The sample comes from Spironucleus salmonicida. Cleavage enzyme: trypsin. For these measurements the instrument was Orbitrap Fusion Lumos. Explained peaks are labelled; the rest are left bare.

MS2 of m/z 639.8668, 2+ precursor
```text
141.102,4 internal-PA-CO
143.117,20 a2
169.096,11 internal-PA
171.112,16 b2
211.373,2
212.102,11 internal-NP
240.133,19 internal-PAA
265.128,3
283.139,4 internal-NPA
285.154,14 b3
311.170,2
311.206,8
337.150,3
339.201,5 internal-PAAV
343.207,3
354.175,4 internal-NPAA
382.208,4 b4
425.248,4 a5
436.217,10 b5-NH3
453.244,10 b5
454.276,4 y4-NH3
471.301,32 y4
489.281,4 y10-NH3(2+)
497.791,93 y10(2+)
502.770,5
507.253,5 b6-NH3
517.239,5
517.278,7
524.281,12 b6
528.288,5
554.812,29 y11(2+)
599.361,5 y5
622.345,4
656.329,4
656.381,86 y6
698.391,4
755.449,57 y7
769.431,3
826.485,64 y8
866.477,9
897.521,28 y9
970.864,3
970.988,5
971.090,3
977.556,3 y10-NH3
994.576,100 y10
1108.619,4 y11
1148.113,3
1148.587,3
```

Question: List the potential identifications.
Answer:
1. GLNPAAVGQPARK - 99%

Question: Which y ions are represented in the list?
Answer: y4, y5, y6, y7, y8, y9, y10 and y11.

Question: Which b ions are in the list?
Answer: b2, b3, b4, b5 and b6.

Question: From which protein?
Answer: Aldehyde-alcohol dehydrogenase (SS50377_16326, K7R8N2), residues 302 to 314.

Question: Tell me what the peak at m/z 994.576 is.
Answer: m/z 994.576 is assigned as y10, that is, the last 10 residues (PAAVGQPARK), charge 1+.